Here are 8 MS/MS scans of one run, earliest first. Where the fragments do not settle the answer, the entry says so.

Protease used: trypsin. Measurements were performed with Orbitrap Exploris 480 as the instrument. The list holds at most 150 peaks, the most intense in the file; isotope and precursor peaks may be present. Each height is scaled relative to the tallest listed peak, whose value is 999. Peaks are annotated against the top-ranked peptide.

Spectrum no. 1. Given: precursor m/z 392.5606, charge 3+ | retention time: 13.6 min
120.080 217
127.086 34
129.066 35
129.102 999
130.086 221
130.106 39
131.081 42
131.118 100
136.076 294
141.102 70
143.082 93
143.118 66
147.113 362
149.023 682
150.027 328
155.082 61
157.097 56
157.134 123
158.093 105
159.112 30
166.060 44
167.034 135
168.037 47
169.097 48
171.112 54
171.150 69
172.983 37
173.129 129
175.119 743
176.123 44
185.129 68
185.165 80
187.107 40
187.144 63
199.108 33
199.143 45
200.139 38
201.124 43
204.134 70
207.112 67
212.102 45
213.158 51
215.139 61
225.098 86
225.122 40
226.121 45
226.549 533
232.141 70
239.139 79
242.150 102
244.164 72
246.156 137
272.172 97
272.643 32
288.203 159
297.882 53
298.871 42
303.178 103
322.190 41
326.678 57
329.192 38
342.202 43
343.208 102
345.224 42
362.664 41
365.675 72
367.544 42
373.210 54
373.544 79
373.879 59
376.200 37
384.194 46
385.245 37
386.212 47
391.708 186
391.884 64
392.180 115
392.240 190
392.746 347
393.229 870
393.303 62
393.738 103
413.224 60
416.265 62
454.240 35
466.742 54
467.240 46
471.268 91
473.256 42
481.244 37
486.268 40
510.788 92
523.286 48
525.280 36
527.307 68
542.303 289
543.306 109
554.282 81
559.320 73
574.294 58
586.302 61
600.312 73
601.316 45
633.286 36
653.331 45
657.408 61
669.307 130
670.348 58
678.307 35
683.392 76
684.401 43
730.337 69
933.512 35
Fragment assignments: nothing assigned
Suggested sequence: none found

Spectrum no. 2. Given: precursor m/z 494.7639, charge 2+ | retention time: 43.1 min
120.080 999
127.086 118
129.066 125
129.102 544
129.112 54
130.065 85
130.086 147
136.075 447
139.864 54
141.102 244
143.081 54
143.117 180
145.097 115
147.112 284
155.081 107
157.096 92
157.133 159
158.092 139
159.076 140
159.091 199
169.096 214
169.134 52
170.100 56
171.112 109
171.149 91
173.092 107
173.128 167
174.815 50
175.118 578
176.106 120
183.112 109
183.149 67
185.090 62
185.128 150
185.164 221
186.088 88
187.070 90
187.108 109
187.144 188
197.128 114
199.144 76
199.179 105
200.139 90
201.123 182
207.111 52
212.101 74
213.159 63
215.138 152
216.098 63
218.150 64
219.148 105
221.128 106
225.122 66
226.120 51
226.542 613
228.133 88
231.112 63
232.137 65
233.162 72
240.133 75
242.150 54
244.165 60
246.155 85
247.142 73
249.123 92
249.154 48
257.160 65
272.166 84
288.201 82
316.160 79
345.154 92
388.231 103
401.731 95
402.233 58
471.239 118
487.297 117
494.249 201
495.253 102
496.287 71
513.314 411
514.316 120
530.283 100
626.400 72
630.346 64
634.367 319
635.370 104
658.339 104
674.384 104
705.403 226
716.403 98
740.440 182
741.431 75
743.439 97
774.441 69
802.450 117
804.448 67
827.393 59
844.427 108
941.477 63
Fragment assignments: 175.118 is y1 +R, 388.231 is y3 +VN, 487.297 is y4 +V, 634.367 is y5 +F, 705.403 is y6 +A, 802.450 is y7 +P, 401.731 is y7 2+, 187.070 is b2 +DA, 158.092 is y1-NH3, 159.076 is a2, 240.133 is int. APA, 120.080 is imm. F, 129.112 is imm. R, 402.233 is y7 2+ isotope, 635.370 is y5 isotope
Suggested sequence: DAPAFVVNR (very likely)
Chemical formula: C44H69N13O13
Mass error: -0.5 ppm
Order taken from the database: D1-A2, V7-N8

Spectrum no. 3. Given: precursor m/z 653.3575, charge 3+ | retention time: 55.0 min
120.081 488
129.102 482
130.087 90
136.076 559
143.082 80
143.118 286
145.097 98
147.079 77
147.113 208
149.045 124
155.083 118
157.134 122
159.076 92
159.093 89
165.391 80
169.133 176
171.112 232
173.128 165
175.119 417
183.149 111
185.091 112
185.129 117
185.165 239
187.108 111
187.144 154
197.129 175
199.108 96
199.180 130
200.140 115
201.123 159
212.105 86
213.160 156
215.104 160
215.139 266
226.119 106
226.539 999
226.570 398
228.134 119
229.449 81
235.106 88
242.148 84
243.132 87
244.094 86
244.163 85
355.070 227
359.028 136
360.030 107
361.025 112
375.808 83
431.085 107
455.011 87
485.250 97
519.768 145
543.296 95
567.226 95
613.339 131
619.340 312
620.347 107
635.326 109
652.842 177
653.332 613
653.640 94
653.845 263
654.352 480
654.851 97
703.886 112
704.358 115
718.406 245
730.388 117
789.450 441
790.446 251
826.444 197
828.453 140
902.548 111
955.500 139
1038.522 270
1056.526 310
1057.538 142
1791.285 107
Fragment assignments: nothing assigned
Suggested sequence: unknown

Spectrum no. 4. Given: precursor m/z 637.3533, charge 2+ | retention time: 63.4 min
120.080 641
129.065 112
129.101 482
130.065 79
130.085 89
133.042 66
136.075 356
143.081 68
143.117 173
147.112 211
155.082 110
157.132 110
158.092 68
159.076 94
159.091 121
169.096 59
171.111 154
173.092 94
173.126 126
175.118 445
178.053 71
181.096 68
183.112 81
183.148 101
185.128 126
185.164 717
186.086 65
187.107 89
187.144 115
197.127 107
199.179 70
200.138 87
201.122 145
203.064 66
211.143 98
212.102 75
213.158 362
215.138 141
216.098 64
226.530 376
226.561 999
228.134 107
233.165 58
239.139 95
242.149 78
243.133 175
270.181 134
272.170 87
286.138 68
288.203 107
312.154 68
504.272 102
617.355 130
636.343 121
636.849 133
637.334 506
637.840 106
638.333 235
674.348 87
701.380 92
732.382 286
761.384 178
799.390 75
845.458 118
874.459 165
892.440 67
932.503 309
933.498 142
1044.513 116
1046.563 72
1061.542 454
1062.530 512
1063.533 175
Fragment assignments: 175.118 is y1 +R, 504.272 is y4 +EIS, 617.355 is y5 +L, 732.382 is y6 +D, 845.458 is y7 +I, 1061.542 is y9 +TD, 213.158 is b2 +LV, 158.092 is y1-NH3, 1044.513 is y9-NH3, 185.164 is a2
Suggested sequence: LVTDIDLEISR (very likely)
Chemical formula: C55H96N14O20
Mass error: -0.4 ppm
Order taken from the database: L1-V2, T3-D4, E8-S10

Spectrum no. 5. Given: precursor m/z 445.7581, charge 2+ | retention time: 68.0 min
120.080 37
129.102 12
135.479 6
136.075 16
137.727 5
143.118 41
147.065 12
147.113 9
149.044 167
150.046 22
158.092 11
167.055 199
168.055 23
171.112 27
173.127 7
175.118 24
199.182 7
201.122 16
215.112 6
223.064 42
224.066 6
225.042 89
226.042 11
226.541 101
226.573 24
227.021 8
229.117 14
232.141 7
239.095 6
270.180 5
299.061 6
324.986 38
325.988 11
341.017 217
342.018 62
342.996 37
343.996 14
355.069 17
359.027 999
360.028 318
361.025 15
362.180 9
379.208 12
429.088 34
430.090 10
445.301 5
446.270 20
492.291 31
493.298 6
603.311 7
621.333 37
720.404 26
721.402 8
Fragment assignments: 175.118 is y1 +R, 232.141 is y2 +G, 379.208 is y3 +F, 492.291 is y4 +I, 621.333 is y5 +E, 720.404 is y6 +V, 171.112 is b2 +GL, 270.180 is b3 +V, 158.092 is y1-NH3, 215.112 is y2-NH3, 362.180 is y3-NH3, 143.118 is a2, 120.080 is imm. F, 493.298 is y4 isotope, 721.402 is y6 isotope
Suggested sequence: GLVEIFGR (likely) or VAVEFAVR (long shot)

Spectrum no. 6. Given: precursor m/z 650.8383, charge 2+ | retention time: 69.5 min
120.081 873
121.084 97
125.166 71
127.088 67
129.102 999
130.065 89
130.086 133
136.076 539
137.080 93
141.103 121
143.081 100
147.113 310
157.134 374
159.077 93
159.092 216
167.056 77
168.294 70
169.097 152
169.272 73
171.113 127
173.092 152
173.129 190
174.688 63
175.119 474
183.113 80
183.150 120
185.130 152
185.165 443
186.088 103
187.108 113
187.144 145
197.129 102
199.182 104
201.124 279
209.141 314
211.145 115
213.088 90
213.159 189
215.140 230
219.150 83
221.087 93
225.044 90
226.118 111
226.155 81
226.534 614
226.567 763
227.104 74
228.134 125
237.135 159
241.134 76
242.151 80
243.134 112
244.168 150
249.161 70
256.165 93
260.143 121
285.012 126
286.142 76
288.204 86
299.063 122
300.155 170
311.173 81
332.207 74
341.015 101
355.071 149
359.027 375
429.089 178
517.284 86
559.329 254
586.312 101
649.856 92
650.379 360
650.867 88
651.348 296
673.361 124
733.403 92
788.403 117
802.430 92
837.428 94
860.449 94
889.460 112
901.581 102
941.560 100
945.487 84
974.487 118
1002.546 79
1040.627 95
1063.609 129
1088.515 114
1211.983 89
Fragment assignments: 147.113 is y1 +K, 559.329 is y5, 673.361 is y6 +N, 788.403 is y7 +D, 974.487 is y8 +W, 1088.515 is y9 +N, 213.159 is b2 +VL, 129.102 is y1-H2O, 130.086 is y1-NH3, 201.124 is y2-NH3, 185.165 is a2, 120.081 is imm. F, 159.092 is imm. W, 121.084 is imm. F isotope
Suggested sequence: VLNWDNPPFAK (very likely)
Chemical formula: C62H89N15O16
Mass error: +0.7 ppm
Order taken from the database: V1-L2, P7-A10

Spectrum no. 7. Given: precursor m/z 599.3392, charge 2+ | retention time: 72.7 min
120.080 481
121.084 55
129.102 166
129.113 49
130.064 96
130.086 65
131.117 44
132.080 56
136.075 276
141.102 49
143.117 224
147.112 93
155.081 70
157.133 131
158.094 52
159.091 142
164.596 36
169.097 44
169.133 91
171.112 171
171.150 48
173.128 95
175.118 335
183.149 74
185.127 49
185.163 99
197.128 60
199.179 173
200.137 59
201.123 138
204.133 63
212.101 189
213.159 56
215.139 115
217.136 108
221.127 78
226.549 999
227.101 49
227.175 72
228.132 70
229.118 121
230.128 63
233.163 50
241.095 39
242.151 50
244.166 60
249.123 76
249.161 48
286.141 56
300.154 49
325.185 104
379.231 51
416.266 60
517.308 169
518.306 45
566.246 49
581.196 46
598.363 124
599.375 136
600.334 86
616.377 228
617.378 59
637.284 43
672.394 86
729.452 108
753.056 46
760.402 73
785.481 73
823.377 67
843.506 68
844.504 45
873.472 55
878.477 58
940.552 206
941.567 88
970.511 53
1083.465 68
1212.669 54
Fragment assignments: 175.118 is y1 +R, 416.266 is y4 +ALG, 517.308 is y5 +T, 616.377 is y6 +V, 729.452 is y7 +I, 843.506 is y8 +N, 940.552 is y9 +P, 158.094 is y1-NH3, 230.128 is a2, 129.113 is imm. R, 159.091 is imm. W, 518.306 is y5 isotope, 617.378 is y6 isotope, 844.504 is y8 isotope
Suggested sequence: WAPNIVTALGR (very likely)
Chemical formula: C55H88N16O14
Mass error: -2.3 ppm
Order taken from the database: W1-A2, A8-G10

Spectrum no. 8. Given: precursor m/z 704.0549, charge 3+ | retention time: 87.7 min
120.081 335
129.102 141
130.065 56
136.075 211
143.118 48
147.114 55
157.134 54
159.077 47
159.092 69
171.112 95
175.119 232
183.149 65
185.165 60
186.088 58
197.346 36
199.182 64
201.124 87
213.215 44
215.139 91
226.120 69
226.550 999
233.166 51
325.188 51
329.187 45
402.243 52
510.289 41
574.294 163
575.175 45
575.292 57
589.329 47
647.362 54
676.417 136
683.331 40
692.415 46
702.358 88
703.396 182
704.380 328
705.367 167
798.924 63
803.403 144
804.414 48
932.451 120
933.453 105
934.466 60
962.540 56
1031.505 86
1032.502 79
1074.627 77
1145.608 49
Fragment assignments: 175.119 is y1 +R, 402.243 is y3 +QV, 574.294 is y5 +GD, 702.358 is y6 +Q, 803.403 is y7 +T, 932.451 is y8 +E, 1031.505 is y9 +V, 171.112 is b2 +LG, 143.118 is a2, 325.188 is int. PQV, 575.292 is y5 isotope, 933.453 is y8 isotope, 1032.502 is y9 isotope
Suggested sequence: LGLPQVTLASVVETQGDQVR (very likely)
Chemical formula: C91H156N26O31
Mass error: -0.1 ppm
Order taken from the database: L1-G2, L3-V11, G16-D17, Q18-V19